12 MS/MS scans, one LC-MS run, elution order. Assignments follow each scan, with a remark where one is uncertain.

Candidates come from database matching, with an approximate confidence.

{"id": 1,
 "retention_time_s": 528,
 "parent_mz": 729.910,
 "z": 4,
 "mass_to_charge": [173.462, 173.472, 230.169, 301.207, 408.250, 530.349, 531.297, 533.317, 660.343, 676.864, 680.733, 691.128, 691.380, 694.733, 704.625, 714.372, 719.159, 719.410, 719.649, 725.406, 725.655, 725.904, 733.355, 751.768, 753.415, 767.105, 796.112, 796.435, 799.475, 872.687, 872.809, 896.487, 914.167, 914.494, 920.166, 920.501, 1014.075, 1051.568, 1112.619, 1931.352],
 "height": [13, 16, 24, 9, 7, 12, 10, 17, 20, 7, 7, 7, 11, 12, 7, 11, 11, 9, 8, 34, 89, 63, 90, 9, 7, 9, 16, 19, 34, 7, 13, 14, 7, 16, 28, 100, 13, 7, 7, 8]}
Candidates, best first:
  (tmt)-ATESN(deam)GGK(tmt)DQK(tmt)PAEREPGK(tmt)	high
Peak annotations:
ion	m/z
b5+	733.355
parent-NH3++++	725.655
parent-NH3++++ iso1	725.904
parent-H2O++++	725.406
y10++	799.475
cleaved tag	230.169
b9++	660.343
b16+++	796.435
y10+++	533.317
y16+++	796.112
y18+++	872.809
y3+	530.349
b3+	531.297
y15+++	767.105
b1+	301.207
y5++	408.250
b15+++	753.415
y8+	1112.619
b14++	1051.568

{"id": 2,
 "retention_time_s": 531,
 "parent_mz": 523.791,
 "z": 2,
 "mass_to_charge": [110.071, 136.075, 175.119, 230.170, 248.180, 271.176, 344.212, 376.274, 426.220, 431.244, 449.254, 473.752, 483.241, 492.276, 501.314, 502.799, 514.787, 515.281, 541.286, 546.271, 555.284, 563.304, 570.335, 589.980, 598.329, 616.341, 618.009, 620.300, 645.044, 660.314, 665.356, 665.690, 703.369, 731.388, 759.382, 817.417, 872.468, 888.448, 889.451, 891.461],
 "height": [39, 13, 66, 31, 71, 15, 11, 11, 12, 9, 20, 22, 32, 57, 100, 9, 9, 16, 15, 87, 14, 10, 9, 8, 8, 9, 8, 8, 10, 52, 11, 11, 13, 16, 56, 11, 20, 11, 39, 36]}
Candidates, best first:
  (tmt)-NSN(deam)NVIR	very high
Peak annotations:
ion	m/z
y4+	501.314
b3+	546.271
y1+	175.119
b5+	759.382
b4+	660.314
cleaved tag	230.170
b6+	872.468
a5+	731.388
parent-NH3++	515.281
y2-NH3+	271.176
y6+	703.369
b1+	344.212
b2+	431.244
parent-H2O++	514.787
y5+	616.341

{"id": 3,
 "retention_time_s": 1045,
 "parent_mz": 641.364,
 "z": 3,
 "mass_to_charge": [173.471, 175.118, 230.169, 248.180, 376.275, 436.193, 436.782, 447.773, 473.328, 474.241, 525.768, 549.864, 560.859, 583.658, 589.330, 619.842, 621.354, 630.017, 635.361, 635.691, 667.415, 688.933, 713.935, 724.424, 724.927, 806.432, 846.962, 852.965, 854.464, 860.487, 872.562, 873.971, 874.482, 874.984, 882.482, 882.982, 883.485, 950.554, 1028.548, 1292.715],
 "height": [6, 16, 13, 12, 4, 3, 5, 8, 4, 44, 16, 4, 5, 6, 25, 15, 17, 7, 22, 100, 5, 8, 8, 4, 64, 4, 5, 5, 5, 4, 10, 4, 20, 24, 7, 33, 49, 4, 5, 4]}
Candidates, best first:
  (tmt)-GK(tmt)VEILVNDQGNR + a sodium ion in place of a proton (+21.982 Da) (site open)	very low
Peak annotations:
ion	m/z
parent-NH3+++	635.691
b9++	724.927
y4+	474.241
b12++ iso1	874.984
parent-H2O+++	635.361
b12++	874.482
y1+	175.118
cleaved tag	230.169
b4++	447.773
y9+	1028.548
b8++	667.415
b6++	560.859

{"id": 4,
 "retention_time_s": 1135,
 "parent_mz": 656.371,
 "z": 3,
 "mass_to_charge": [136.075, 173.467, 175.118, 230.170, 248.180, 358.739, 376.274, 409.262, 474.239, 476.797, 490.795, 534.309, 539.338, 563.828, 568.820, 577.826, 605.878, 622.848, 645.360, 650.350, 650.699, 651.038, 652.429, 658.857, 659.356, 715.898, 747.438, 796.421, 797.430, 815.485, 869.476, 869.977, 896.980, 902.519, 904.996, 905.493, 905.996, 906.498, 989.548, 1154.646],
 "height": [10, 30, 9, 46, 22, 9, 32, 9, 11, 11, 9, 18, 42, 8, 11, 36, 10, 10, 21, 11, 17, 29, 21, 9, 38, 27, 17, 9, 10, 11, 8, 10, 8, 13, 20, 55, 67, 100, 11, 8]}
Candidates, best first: no confident match

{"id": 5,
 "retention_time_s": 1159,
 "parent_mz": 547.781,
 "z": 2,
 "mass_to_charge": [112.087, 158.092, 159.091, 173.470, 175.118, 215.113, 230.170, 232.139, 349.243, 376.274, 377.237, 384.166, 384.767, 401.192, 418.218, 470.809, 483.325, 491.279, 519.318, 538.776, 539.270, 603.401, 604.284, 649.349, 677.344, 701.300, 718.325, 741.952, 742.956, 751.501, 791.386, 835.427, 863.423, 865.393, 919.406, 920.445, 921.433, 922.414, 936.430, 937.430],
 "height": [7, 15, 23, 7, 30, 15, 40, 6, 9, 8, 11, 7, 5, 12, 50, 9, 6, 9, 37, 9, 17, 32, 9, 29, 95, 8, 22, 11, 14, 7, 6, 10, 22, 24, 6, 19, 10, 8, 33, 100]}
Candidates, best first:
  (tmt)-FNGEWGR	high
Peak annotations:
ion	m/z
b4+	677.344
y3+	418.218
cleaved tag	230.170
y1+	175.118
a4+	649.349
imm(W)	159.091
b5+	863.423
y6+	718.325
b6+	920.445
parent-NH3++	539.270
y2-NH3+	215.113
y1-NH3+	158.092
y3-NH3+	401.192
b1+	377.237
a5+	835.427
a1+	349.243
parent-H2O++	538.776
y5+	604.284
b2+	491.279
y6-NH3+	701.300
imm(R-NH3)	112.087
y2+	232.139

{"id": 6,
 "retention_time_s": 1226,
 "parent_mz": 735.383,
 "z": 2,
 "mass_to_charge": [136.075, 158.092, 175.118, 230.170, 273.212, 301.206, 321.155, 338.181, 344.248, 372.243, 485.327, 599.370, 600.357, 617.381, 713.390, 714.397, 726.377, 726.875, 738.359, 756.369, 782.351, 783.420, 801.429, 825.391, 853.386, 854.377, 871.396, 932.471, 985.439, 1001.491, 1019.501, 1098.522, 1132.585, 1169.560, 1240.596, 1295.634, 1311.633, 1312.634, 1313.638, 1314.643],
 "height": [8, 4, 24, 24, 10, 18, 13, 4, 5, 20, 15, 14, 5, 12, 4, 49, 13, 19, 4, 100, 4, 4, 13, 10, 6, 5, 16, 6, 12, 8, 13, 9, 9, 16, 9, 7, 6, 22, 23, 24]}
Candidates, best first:
  (tmt)-AALNN(deam)SMSLYR	very high
Peak annotations:
ion	m/z
y6+	756.369
b5+	714.397
cleaved tag	230.170
y1+	175.118
b2+	372.243
parent-NH3++	726.875
b1+	301.206
y7+	871.396
y10+	1169.560
b3+	485.327
b4+	599.370
b8+	1019.501
b6+	801.429
parent-H2O++	726.377
y2-NH3+	321.155
y8+	985.439
a1+	273.212
b9+	1132.585
y9+	1098.522
b8-H2O+	1001.491
imm(Y)	136.075
y7-H2O+	853.386
b7+	932.471
a2+	344.248
y7-NH3+	854.377
b6-H2O+	783.420
y1-NH3+	158.092
y6-H2O+	738.359
y2+	338.181

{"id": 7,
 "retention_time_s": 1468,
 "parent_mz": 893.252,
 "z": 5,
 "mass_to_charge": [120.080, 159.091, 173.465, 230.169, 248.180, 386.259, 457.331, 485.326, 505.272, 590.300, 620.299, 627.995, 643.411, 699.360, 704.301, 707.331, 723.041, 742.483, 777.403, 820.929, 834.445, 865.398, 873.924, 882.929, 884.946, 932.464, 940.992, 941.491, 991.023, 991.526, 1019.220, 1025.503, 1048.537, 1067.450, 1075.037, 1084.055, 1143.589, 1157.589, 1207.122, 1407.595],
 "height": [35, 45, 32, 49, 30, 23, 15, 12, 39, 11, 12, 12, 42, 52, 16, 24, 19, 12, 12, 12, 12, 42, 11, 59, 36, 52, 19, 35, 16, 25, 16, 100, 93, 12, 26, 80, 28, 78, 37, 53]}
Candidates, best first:
  (tmt)-GTGFGVRPTANTGH(cam)ELVDAFVWVK(tmt)PGGESDGTSDTSAAR	very low
  (tmt)-GTGFGVRPTANTGHE(cam)LVDAFVWVK(tmt)PGGESDGTSDTSAAR	very low
The site of the modification is ambiguous.
Peak annotations for the first candidate:
ion	m/z
y18++	1025.503
b18++	1048.537
b19++	1084.055
b20++	1157.589
y16++	882.929
y15+	1407.595
y17++	932.464
b18+++	699.360
cleaved tag	230.169
imm(W)	159.091
int. WVK(tmt)	643.411
y9+	865.398
y5+	505.272
b21++	1207.122
b15++	884.946
imm(F)	120.080
b16++	941.491
y19++	1075.037
b17++ iso1	991.526
y7+	707.331
b19+++	723.041
b24+++	1019.220
y15++	704.301
b17++	991.023
int. VK(tmt)	457.331
b16+++	627.995
y11+	1067.450
int. VWVK(tmt)	742.483
y6+	620.299
b15+++	590.300
y16-H2O++	873.924

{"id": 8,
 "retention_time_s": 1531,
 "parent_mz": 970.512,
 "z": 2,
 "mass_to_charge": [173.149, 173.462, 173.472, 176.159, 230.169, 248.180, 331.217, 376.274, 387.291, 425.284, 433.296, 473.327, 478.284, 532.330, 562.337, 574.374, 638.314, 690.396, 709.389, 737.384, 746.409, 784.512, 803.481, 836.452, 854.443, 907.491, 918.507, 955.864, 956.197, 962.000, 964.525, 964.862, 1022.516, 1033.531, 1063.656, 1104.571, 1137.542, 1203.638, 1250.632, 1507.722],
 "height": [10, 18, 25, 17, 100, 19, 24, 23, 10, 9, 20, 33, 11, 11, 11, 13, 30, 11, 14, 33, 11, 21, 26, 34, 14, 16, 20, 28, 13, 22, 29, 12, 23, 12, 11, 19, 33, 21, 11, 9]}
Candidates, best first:
  (tmt)-TFC(cam)VVADDLQE(cam)K(tmt)	high
Peak annotations:
ion	m/z
cleaved tag	230.169
b5+	836.452
b4+	737.384
b8+	1137.542
b3+	638.314
y4+	803.481
b1+	331.217
b7+	1022.516
y1+	376.274
parent-NH3++	962.000
y8+	1203.638
y5+	918.507
y7+	1104.571
b6+	907.491
a4+	709.389
y6+	1033.531
y2+	562.337
y3+	690.396
b2+	478.284
b9+	1250.632

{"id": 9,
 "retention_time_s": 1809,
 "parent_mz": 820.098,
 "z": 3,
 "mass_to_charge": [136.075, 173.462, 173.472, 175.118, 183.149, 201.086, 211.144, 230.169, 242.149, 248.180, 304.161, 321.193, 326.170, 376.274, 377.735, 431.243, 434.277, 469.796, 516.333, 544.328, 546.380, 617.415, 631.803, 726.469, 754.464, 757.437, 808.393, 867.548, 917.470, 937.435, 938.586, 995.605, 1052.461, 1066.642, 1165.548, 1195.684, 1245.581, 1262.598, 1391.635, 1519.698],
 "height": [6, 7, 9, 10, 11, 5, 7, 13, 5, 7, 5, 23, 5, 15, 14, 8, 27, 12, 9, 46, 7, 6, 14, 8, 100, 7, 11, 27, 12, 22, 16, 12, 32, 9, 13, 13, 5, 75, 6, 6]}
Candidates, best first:
  (tmt)-SNLPLLAGAEPLDENNYIER selected as M+1	very high
Peak annotations:
ion	m/z
b5+	754.464
y10+	1262.598
b3+	544.328
y8+	1052.461
b6+	867.548
y7+	937.435
b7+	938.586
y10++	631.803
y9+	1165.548
b10+	1195.684
cleaved tag	230.169
b8+	995.605
int. LP-CO	183.149
y6+	808.393
y1+	175.118
a3+	516.333
b9+	1066.642
b2+	431.243
a5+	726.469
int. LP	211.144
y11+	1391.635
y13+	1519.698
imm(Y)	136.075
y2+	304.161
int. AE	201.086
int. PLD	326.170
y10-NH3+	1245.581
int. LAG	242.149

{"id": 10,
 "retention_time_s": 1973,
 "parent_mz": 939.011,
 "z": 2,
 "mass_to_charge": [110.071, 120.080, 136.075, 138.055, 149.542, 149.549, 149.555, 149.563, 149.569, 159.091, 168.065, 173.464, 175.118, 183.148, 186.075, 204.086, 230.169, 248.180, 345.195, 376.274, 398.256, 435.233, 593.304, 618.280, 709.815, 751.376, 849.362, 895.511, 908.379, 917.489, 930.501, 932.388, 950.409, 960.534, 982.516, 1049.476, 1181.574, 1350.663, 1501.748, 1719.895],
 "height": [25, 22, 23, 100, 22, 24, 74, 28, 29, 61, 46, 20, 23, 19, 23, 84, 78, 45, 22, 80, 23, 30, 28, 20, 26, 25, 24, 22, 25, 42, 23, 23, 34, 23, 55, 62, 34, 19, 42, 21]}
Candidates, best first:
  (tmt)-DREASEERALDK(tmt)	very low
Peak annotations:
ion	m/z
y1+	376.274
cleaved tag	230.169
b11+	1501.748
b11++	751.376
parent-NH3++	930.501
b1+	345.195

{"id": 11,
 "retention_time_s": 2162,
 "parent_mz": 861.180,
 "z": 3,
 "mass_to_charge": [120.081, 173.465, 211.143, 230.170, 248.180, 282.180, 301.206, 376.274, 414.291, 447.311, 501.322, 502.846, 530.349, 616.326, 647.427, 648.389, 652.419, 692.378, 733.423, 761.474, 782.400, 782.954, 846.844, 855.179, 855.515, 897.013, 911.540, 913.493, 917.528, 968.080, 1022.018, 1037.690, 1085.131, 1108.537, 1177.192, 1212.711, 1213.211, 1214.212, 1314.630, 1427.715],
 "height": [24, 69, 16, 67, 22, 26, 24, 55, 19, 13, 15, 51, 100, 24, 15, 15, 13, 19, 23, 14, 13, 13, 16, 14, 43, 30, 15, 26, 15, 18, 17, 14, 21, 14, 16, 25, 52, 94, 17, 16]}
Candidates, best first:
  (tmt)-ALSFLSSTLEALDK(tmt)GTLK(tmt)	very high
Peak annotations:
ion	m/z
cleaved tag	230.170
y1+	376.274
y5++	502.846
parent-NH3+++	855.515
imm(F)	120.081
b1+	301.206
b2+	414.291
b7-H2O+	917.528
b4+	648.389
y4+	647.427
b3+	501.322
b5+	761.474
parent-H2O+++	855.179
y8++	652.419

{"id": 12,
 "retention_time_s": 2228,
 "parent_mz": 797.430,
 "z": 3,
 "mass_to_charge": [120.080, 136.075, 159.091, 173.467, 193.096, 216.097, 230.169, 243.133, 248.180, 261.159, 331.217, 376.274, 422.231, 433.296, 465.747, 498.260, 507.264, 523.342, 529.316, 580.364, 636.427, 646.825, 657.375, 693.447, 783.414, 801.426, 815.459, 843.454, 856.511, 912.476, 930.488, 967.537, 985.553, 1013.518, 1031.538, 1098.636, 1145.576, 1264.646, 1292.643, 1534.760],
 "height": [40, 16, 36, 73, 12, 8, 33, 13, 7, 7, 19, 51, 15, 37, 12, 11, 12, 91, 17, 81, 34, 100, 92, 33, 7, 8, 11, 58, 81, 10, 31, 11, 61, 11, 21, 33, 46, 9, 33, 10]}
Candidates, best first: not identified

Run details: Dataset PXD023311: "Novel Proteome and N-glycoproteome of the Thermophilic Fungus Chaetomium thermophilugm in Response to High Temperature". Source species: Thermochaetoides thermophila. Sample conditions: strain: CGMCC 3.17990; material: mycelium; medium: CCM medium; time: 3 days growth; temperature: 30, 50 and 55 °C mixed in one TMT set; fraction: 10. Peptides were generated by digestion with trypsin. Note that the data were acquired on Q Exactive Plus with HCD fragmentation.